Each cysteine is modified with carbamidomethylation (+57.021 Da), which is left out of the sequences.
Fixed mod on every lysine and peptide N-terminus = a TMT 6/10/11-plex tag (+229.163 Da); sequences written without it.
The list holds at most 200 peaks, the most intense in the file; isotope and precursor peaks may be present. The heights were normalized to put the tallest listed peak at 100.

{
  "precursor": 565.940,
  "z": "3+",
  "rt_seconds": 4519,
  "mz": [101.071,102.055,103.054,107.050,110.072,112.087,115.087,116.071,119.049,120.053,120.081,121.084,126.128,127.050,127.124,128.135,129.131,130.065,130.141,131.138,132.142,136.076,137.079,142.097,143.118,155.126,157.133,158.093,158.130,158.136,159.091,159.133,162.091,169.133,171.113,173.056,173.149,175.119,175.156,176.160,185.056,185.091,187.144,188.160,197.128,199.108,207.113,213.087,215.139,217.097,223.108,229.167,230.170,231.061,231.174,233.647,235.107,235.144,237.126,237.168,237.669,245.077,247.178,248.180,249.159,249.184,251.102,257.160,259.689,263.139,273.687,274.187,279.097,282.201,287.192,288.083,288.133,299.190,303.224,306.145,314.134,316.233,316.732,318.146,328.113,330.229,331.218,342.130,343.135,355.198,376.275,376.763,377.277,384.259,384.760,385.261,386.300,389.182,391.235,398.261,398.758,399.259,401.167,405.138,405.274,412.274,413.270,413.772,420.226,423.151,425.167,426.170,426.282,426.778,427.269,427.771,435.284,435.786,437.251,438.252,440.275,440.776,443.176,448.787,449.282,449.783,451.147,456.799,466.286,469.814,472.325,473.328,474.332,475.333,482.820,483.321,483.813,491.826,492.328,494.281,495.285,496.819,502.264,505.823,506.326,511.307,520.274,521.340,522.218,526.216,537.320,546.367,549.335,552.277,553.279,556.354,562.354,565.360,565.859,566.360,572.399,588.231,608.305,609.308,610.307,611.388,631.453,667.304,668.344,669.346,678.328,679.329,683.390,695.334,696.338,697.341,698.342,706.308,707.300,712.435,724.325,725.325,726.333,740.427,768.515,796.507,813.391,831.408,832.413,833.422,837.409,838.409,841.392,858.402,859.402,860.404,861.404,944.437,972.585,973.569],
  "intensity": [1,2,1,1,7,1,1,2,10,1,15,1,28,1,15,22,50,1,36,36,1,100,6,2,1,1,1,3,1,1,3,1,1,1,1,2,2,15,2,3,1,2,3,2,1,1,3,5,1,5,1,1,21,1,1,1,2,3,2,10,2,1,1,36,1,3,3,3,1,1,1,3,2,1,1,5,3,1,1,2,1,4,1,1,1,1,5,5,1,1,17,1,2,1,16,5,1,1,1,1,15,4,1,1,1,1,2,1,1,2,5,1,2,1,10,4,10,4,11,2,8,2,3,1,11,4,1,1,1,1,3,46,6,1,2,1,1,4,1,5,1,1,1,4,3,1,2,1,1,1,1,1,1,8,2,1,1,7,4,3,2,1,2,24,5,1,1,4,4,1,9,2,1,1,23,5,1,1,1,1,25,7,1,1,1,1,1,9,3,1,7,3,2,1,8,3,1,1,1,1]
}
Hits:
* TYDSYLGDDYVR	99%
Chemical formula: C73[13C]4H111N16[15N]O26 | Calculated monoisotopic mass: 1694.7991 Da | Backbone bonds with an ion: 11 of 11 | From protein: Serotransferrin (TF, Q29443) | Position in protein: 671-682 | Protein's organism: Bos taurus | Measured neutral mass: 1694.798 Da | Order not fixed by the main ion series: none
Peak labels: y1 at 175.119, y2 at 274.187, y3 at 437.251, y4 at 552.277, y5 at 667.304, y6 at 724.325, y7 at 837.409, b1 at 331.218, b2 at 494.281, b3 at 609.308, b4 at 696.338, b5 at 859.402, y1-17 at 158.093, y2-17 at 257.160, y3-17 at 420.226, y6-18 at 706.308, y6-17 at 707.300, b4-18 at 678.328, b5-18 at 841.392, a1 at 303.224, a2 at 466.286, a4 at 668.344, a5 at 831.408, int(LG-28) at 143.118, int(LG) at 171.113, int(GD) at 173.056, int(SY-28) at 223.108, int(DD) at 231.061, int(YV-28) at 235.144, int(SY) at 251.102, int(YV) at 263.139, int(YD) at 279.097, int(GDD) at 288.083, int(LGDD) at 401.167, int(GDDY) at 451.147, immonium R-17 at 112.087, immonium Y at 136.076, whole tag at 230.170, tag reporter at 126.128, tag reporter at 127.124, tag reporter at 128.135, tag reporter at 129.131, tag reporter at 130.141, tag reporter at 131.138, tag reporter iso1 at 132.142, immonium Y iso1 at 137.079, whole tag iso1 at 231.174, y3 iso1 at 438.252, b2 iso1 at 495.285, y4 iso1 at 553.279, b3 iso1 at 610.307, a4 iso1 at 669.346, b4-18 iso1 at 679.329, b4 iso1 at 697.341, b4 iso2 at 698.342, y6 iso1 at 725.325, y6 iso2 at 726.333, a5 iso1 at 832.413, a5 iso2 at 833.422, y7 iso1 at 838.409, b5 iso1 at 860.404, b5 iso2 at 861.404

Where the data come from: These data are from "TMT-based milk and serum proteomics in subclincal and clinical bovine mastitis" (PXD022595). Sample: Bos taurus. The protease here was trypsin. The instrument in this experiment was Q Exactive.